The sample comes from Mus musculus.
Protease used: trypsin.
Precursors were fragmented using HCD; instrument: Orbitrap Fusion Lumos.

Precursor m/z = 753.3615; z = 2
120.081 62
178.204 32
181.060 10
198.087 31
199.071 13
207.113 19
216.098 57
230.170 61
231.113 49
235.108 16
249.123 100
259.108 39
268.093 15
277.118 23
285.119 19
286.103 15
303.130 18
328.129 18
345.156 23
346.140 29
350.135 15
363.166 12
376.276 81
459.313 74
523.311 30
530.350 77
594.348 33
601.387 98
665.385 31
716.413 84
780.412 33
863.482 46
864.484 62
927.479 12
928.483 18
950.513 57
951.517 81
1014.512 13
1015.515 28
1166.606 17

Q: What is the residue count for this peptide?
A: It contains 11 residues.

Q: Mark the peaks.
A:
mz,ion
376.276,y1 +K[TMT6plex]
523.311,y2 +M[Oxidation]
594.348,y3 +A
665.385,y4 +A
780.412,y5 +D
927.479,y6 +F
1014.512,y7 +S
277.118,b2 +EF
459.313,y2-CH4SO
530.350,y3-CH4SO
601.387,y4-CH4SO
716.413,y5-CH4SO
863.482,y6-CH4SO
950.513,y7-CH4SO
259.108,b2-H2O
346.140,b3-H2O
249.123,a2
285.119,SQS-H2O internal
303.130,SQS internal
345.156,FSQ-H2O internal
350.135,SFD internal
363.166,FSQ internal
120.081,immonium F
230.170,whole tag

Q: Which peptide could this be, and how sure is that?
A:
* EFSQSFDAAM[Oxidation]K[TMT6plex] | 0.99

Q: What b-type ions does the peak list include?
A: b2.

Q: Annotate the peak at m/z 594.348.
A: Peak m/z 594.348 -> y3: the last 3 residues (AMK), charge 1+.

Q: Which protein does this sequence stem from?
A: Ubiquitin carboxyl-terminal hydrolase isozyme L5 (Uchl5, Q9WUP7), residues 116 to 126.